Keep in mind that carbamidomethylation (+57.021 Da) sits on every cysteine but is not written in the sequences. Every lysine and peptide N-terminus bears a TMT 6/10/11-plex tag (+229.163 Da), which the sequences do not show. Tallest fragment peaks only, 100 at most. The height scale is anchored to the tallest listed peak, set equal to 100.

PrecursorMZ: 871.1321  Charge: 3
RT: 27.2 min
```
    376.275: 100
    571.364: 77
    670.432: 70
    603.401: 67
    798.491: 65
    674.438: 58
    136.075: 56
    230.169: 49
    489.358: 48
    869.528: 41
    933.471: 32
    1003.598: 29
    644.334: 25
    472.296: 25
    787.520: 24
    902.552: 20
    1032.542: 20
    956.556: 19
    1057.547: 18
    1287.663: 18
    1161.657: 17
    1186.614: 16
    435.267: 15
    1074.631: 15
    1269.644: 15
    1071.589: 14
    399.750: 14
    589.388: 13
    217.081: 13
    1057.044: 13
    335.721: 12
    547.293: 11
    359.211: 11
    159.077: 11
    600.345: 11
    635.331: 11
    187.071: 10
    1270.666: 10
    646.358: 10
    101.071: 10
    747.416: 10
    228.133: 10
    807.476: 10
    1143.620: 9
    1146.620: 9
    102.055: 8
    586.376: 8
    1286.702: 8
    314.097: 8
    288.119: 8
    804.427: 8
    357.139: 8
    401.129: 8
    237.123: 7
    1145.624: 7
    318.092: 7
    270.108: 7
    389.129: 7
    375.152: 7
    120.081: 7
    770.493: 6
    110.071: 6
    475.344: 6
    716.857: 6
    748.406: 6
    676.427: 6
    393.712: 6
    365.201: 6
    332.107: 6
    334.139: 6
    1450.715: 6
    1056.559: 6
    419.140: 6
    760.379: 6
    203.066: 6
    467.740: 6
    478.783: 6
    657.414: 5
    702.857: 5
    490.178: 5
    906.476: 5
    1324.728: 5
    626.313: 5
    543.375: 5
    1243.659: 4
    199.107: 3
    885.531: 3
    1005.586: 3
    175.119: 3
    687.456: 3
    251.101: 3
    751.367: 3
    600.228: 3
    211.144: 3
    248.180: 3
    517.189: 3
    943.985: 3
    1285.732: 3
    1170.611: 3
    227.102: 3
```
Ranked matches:
1. ELVVQASN(deam)DTYSATDLANLK: 99%
Calculated mass: 2610.3794 Da; Explained intensity: 69%; Bond coverage: 19 of 19; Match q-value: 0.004; Taxon: Qipengyuania flava; Precursor neutral mass: 2610.374 Da
Explained peaks:
y1+ 376.275
b3+ 571.364
b4+ 670.432
y3+ 603.401
b5+ 798.491
y4+ 674.438
imm Y 136.075
tag ion 230.169
y2+ 489.358
b6+ 869.528
y7+ 1003.598
b2+ 472.296
y5+ 787.520
y6+ 902.552
b7+ 956.556
b10+ 1287.663
y9+ 1161.657
b9+ 1186.614
y8+ 1074.631
b10-H2O+ 1269.644
b8+ 1071.589
int. DT 217.081
b1+ 359.211
int. AS 159.077
imm Q 101.071
int. VQ 228.133
imm E 102.055
y3-NH3+ 586.376
int. N(deam)DT-H2O 314.097
int. ATD 288.119
int. SN(deam)D 318.092
int. ATD-H2O 270.108
int. ASN(deam)D 389.129
int. SATD 375.152
y5-NH3+ 770.493
int. N(deam)DT 332.107
b11+ 1450.715
int. SN(deam)DT 419.140
int. SN(deam) 203.066
y4-NH3+ 657.414
y10+ 1324.728
int. YS 251.101

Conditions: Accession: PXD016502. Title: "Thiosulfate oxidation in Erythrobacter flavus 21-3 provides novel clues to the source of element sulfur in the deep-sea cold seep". The sample was sourced from Qipengyuania flava. Cells lysed in 8 M urea with sonication, reduced, alkylated and digested with trypsin; TMT labelled; high-pH reversed-phase fractionation into 18 fractions; nanoLC-MS/MS on a Q Exactive Plus with an EASY-nLC 1000. Experimental condition: strain: 21-3; genome: CP032228; material: cells; genotype: wild type; medium: 2216E marine broth in artificial seawater. The protease here was trypsin. Tandem mass spectra were obtained on Q Exactive Plus by means of HCD fragmentation.